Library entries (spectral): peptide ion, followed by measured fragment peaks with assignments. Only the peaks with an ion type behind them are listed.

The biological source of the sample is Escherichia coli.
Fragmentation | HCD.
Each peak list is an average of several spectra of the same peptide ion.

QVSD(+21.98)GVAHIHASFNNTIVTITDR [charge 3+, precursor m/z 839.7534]
101.071	169	a1
110.071	467	immonium H
112.087	69	immonium R-NH3
120.081	195	immonium F
169.097	119	VS-H2O internal
173.129	67	VT-CO internal
175.119	999	y1
183.113	486	VT-H2O internal
185.165	175	IV-CO internal
187.109	81	VS internal
200.139	606	a2
201.124	153	VT internal
210.124	68	b2-H2O
211.108	50	b2-NH3
213.161	119	IV internal
228.134	135	b2
273.120	122	y2-NH3
290.148	40	y2
297.157	60	b3-H2O
315.167	34	b3
391.197	70	y3
452.174	40	b4
504.280	61	y4
525.243	59	b10-NH3(2+)
605.327	164	y5
704.396	184	y6
817.486	86	y7
912.427	56	b9-NH3
918.527	95	y8
1032.578	73	y9
1137.071	89	y21-NH3(2+)
1145.563	240	y21(2+)
1380.719	80	y12
How sure: secure

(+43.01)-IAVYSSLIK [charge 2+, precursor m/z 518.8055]
129.103	999	a1
130.087	62	y1-NH3
136.076	134	immonium Y
143.118	148	AV-CO internal
147.113	124	y1
157.098	610	b1
171.113	63	AV internal
173.128	44	SL-CO internal
183.113	23	SL-H2O internal
201.124	42	SL internal
228.135	533	b2
235.145	38	VY-CO internal
242.186	24	y2-H2O
251.102	21	YS internal
260.198	117	y2
263.139	25	VY internal
270.145	51	SSL-H2O internal
288.156	47	SSL internal
299.208	28	a3
320.124	75	YSS-H2O internal
327.203	78	b3
334.176	17	AVY internal
338.135	42	YSS internal
373.284	48	y3
401.239	29	SSLI internal
451.219	58	YSSL internal
460.314	70	y4
547.347	179	y5
692.396	16	y6-H2O
710.409	434	y6
809.478	244	y7
880.515	292	y8
How sure: secure

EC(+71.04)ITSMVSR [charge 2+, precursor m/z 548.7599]
102.055	85	a1
104.053	120	immonium M
112.087	26	immonium R-NH3
158.092	55	y1-NH3
169.097	37	VS-H2O internal
171.076	24	TS-H2O internal
175.119	209	y1
187.108	28	VS internal
187.144	34	IT-CO internal
189.087	22	TS internal
197.128	31	IT-H2O internal
215.139	114	IT internal
219.079	35	SM internal
245.124	85	y2-NH3
262.151	132	y2
276.101	175	a2
286.085	371	b2-H2O
302.117	45	TSM-H2O internal
304.096	152	b2
320.127	48	TSM internal
344.193	46	y3-NH3
361.219	117	y3
399.169	39	b3-H2O
419.195	23	TSMV internal
475.233	21	y4-NH3
492.259	164	y4
500.217	45	b4-H2O
561.278	18	y5-H2O
579.291	458	y5
662.328	61	y6-H2O
663.321	30	y6-H2O isotope
680.339	999	y6
775.413	42	y7-H2O
793.423	522	y7
967.467	15	y8
How sure: secure

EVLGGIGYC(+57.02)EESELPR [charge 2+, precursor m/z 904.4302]
102.055	34	a1
133.043	51	immonium C(cam)
136.076	106	immonium Y
175.119	192	y1
185.164	32	VL-CO internal
201.124	475	a2
211.108	98	b2-H2O
213.159	31	VL internal
215.138	19	EL-CO internal
229.118	334	b2
243.132	20	EL internal
255.145	26	y2-NH3
272.172	404	y2
324.191	116	b3-H2O
327.201	54	VLGG internal
341.217	61	LGGI internal
342.204	26	b3
381.211	110	b4-H2O
385.257	161	y3
428.251	67	a5
438.234	185	b5-H2O
456.245	129	b5
510.229	24	y8(2+)
514.297	34	y4
601.330	180	y5
608.334	35	b7-H2O
730.373	123	y6
781.378	23	y14-H2O(2+)
859.414	149	y7
1002.416	20	y8-NH3
1019.446	385	y8
1182.512	251	y9
1239.530	999	y10
1352.630	120	y11
1353.611	56	y11 isotope
1409.639	115	y12
1410.623	73	y12 isotope
1466.656	307	y13
How sure: secure